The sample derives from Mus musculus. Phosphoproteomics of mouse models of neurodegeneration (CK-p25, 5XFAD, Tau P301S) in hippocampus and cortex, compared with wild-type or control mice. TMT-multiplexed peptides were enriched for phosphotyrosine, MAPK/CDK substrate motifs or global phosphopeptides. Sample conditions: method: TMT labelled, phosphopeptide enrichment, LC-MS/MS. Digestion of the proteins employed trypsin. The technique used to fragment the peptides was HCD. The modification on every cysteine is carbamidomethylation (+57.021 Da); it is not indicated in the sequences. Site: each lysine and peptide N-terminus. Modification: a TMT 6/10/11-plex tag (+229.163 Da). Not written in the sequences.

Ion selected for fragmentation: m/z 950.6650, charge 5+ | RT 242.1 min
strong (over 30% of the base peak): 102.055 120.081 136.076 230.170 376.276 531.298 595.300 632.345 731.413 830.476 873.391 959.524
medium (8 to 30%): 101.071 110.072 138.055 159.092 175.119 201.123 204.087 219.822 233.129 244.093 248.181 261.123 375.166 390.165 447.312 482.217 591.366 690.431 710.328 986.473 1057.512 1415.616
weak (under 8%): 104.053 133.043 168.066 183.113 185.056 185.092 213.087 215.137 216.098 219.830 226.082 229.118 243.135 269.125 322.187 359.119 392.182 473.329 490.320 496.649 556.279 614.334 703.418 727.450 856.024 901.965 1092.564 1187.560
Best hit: VSDTVVEPYNATLSVHQLVENTDETYSIDNEALYDICFR
Chance of being right: 0.90
Alternatives: -
PTMs: only the fixed ones
Formula: C205[13C]4H319N50[15N]O73S
Monoisotopic mass: 4748.2643 Da
Protein: Tubulin beta-2A chain (Tubb2a, Q7TMM9)
Protein positions: 175-213
Organism: Mus musculus
Assigned peaks:
- 175.12: y1+
- 322.19: y2+
- 482.22: y3+
- 595.30: y4+
- 710.33: y5+
- 873.39: y6+
- 986.47: y7+
- 1057.51: y8+
- 1415.62: y11+
- 531.30: b3+
- 632.35: b4+
- 731.41: b5+
- 830.48: b6+
- 959.52: b7+
- 614.33: b4-H2O+
- 703.42: a5+
- 183.11: internal TV-H2O
- 201.12: internal TV
- 215.14: internal TL
- 216.10: internal NT
- 226.08: internal EN-H2O
- 229.12: internal VE
- 233.13: internal PY-CO
- 244.09: internal EN
- 261.12: internal PY
- 359.12: internal DNE
- 375.17: internal PYN
- 390.17: internal EPY
- 392.18: internal LYD
- 101.07: imm. Q
- 102.06: imm. E
- 110.07: imm. H
- 120.08: imm. F
- 133.04: imm. C(cam)
- 136.08: imm. Y
- 230.17: whole tag